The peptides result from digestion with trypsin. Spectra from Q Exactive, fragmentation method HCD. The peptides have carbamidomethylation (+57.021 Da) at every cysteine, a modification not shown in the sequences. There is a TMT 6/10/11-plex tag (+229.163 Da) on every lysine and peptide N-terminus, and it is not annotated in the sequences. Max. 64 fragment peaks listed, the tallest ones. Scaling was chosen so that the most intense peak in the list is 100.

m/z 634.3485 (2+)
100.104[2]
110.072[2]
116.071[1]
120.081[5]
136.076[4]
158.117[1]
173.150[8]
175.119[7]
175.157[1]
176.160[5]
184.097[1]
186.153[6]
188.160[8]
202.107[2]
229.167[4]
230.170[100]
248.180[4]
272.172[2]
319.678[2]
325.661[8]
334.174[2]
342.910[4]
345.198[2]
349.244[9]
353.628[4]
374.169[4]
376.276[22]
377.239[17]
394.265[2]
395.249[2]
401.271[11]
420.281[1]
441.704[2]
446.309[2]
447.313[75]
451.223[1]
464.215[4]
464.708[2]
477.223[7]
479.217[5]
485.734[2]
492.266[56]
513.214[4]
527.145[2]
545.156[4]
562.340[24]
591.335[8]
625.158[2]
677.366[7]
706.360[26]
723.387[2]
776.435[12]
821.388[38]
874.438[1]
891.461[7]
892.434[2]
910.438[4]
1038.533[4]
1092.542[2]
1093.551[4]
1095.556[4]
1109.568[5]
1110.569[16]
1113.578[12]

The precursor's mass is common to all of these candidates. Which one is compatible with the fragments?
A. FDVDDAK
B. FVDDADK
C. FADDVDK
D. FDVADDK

FDVDDAK, option A. Per candidate, the matched b and y ions number 12 for A, 8 for B, 4 for C and 8 for D.

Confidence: 99%
What each peak is:
- intact tag, 230.170
- y2, 447.313
- b2, 492.266
- b5, 821.388
- b4, 706.360
- y3, 562.340
- y1, 376.276
- b1, 377.239
- y5, 776.435
- a1, 349.244
- b3, 591.335
- y4, 677.366
- y6, 891.461
- imm F, 120.081
- b6, 892.434
- y6-17, 874.438